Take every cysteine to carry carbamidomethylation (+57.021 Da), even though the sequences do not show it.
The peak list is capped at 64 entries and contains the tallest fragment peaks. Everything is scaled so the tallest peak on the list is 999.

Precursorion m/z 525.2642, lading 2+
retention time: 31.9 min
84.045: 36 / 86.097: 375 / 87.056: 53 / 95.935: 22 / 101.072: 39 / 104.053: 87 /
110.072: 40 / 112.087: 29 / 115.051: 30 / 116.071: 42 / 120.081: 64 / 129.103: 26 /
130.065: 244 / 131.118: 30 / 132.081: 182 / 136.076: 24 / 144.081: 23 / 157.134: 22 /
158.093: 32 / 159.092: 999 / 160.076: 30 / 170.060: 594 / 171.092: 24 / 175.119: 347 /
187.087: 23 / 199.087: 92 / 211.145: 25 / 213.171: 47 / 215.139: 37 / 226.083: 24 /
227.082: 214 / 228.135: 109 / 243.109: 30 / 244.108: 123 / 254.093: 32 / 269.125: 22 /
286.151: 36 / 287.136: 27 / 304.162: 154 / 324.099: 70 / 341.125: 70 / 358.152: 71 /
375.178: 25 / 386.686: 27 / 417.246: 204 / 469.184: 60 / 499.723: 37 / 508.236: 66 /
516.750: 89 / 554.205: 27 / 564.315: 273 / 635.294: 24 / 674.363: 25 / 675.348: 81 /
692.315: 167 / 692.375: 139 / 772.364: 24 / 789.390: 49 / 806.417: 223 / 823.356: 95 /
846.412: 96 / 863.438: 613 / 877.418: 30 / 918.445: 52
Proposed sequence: WGNQFLER
Assignment confidence: 99%
Monoisotopic mass: 1048.5090 Da; Precursor mass error: +4.6 ppm; Share of listed intensity explained: 62%; Neutral mass: 1048.514 Da
Interpreted peaks: y1 at 175.12, y2 at 304.16, y3 at 417.25, y4 at 564.32, y5 at 692.38, y6 at 806.42, y7 at 863.44, b2 at 244.11, b3 at 358.15, y1-NH3 at 158.09, y2-H2O at 286.15, y2-NH3 at 287.14, y5-H2O at 674.36, y5-NH3 at 675.35, y6-NH3 at 789.39, y7-NH3 at 846.41, b3-NH3 at 341.13, b4-NH3 at 469.18, precursor-NH3(2+) at 516.75, int. NQ at 243.11, immonium E-H2O at 84.05, immonium L/I at 86.10, immonium N at 87.06, immonium Q at 101.07, immonium R-NH3 at 112.09, immonium F at 120.08, immonium W at 159.09

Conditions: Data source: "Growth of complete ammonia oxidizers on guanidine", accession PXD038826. The sample originates from Candidatus Nitrospira inopinata. The digest was prepared with trypsin. The measurements used Q Exactive HF as the mass spectrometer and HCD for fragmentation.